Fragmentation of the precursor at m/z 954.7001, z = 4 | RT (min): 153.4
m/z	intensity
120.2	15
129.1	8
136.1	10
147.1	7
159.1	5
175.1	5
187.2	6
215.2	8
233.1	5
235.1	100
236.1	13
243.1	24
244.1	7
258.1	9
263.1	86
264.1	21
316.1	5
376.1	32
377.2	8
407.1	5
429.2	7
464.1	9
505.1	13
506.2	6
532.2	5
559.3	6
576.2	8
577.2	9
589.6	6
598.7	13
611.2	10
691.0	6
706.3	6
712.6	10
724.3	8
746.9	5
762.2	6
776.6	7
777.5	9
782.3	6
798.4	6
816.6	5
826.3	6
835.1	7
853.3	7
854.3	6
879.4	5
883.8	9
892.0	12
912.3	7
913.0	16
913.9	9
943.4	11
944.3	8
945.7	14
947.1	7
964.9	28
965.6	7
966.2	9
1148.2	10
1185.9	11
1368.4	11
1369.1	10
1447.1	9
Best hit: DFLEADAYGVSYNM(ox)KADIEDELDKTIELFSTEK
Confidence: confident, 99%
Calculated monoisotopic mass: 3814.7659 Da | Precursor neutral mass: 3814.771 Da
Ions assigned: 120.2: F immonium, 129.1: y_1-H2O, 136.1: Y immonium, 147.1: y_1, 235.1: a_2, 258.1: y_2-H2O, 263.1: b_2, 376.1: b_3, 464.1: y_4, 505.1: b_4, 576.2: b_5, 598.7: y_10(2+), 611.2: y_5, 691.0: b_6, 706.3: y_6-H2O, 712.6: y_12(2+), 724.3: y_6, 762.2: b_7, 853.3: y_7, 883.8: y_22(3+), 966.2: y_8, 1185.9: y_20(2+), 1368.4: y_23(2+)

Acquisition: Enzyme: trypsin. The method of fragmentation was HCD. MS2 resolution: low (0.5 m/z tolerance).